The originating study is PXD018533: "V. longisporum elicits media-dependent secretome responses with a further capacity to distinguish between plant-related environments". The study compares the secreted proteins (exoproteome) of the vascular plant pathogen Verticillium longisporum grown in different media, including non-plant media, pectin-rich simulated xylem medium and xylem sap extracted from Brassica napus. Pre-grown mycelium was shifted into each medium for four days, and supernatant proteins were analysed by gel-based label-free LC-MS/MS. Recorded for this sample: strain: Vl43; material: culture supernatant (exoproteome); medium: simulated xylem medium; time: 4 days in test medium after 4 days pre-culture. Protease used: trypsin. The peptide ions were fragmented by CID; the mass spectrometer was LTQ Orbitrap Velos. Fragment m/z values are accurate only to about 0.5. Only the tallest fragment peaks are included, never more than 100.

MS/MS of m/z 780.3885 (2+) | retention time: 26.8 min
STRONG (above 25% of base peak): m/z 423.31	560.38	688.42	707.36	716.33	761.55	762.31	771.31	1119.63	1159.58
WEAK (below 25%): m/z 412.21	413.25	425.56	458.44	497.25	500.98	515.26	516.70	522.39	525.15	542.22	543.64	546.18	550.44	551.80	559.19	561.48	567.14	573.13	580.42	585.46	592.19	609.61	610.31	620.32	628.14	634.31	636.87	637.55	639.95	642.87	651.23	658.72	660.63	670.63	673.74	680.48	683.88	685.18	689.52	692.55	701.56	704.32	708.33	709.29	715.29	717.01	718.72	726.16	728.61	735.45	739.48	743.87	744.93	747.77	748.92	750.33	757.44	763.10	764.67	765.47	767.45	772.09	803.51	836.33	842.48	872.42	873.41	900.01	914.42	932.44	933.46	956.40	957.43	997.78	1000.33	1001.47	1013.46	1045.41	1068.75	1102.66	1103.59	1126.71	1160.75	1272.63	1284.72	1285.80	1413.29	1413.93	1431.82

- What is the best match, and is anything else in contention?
  ASELGGLEDKHFEK
Probability correct: 99%

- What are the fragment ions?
  423.31,y3
497.25,b6-H2O
515.26,b6
551.80,y9++
560.38,y4
561.48,y4 iso1
580.42,y10++
610.31,b7-H2O
636.87,y11++
688.42,y5
689.52,y5 iso1
692.55,y12-H2O++
701.56,y12++
707.36,b13++
739.48,b8-H2O
744.93,y13++
757.44,b8
771.31,parent-H2O++
803.51,y6
872.42,b9
873.41,b9 iso1
914.42,y7-H2O
932.44,y7
933.46,y7 iso1
1102.66,y9
1103.59,y9 iso1
1119.63,b11-H2O
1159.58,y10
1160.75,y10 iso1
1272.63,y11
1284.72,b12
1285.80,b12 iso1

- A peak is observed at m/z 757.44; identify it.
  The peak at m/z 757.44 belongs to b8, i.e. the first 8 residues (ASELGGLE), charge 1+.

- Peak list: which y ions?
  y3, y4, y5, y6, y7, y9, y10, y11, y12 and y13.

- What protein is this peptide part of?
  Transcription initiation factor TFIID subunit 4 (BN1708_002000, A0A0G4KGW8), residues 963 to 976; it is shared, with other genes numbering 2.

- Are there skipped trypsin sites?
  Number missed: 1, directly after K10.